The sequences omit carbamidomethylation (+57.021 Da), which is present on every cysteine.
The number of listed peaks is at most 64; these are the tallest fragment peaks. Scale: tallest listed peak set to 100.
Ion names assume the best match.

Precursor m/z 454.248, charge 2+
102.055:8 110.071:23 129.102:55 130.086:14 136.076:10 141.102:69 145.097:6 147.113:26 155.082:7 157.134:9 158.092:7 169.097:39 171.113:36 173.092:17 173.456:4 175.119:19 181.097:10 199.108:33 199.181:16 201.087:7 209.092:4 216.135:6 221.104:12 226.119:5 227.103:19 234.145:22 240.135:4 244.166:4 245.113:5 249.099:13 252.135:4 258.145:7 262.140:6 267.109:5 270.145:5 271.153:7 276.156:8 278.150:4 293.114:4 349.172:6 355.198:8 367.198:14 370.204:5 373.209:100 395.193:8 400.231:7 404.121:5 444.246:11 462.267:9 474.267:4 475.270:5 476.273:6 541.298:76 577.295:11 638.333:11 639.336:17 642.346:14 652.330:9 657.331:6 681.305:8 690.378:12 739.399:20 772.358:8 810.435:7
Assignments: y(1) = 147.113 | y(2) = 276.156 | y(3) = 373.209 | y(4) = 444.246 | y(5) = 541.298 | y(5)^2+ = 271.153 | y(6) = 642.346 | y(7) = 739.399 | y(7)^2+ = 370.204 | y(8) = 810.435 | b(2) = 169.097 | b(4) = 367.198 | y(1)-H2O = 129.102 | y(1)-NH3 = 130.086 | y(2)-H2O = 258.145 | y(3)-H2O = 355.198 | a(2) = 141.102 | int. PT-CO = 171.113 | int. PT-H2O = 181.097 | int. PT = 199.108 | int. PE-H2O = 209.092 | int. PE = 227.103 | int. APT-H2O = 252.135 | int. APT = 270.145 | int. PAPE = 395.193 | immonium E = 102.055
What it could be:
#1 PAPTPAPEK (almost certain, 99%)
Elemental formula: C41H66N10O13
Source protein: Major outer membrane protein (HMPREF0397_1003, D5RCR8)
Peptide ends: one end was not made by the enzyme
Order taken from the database: none

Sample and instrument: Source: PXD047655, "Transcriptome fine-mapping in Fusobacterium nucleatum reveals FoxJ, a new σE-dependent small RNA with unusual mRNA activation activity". Species: Fusobacterium nucleatum subsp. nucleatum ATCC 23726. Sample conditions: strain: ATCC 23726; material: cells; genome: NZ_CP028109.1. Digest: trypsin. Recorded with HCD fragmentation (instrument: Orbitrap Fusion).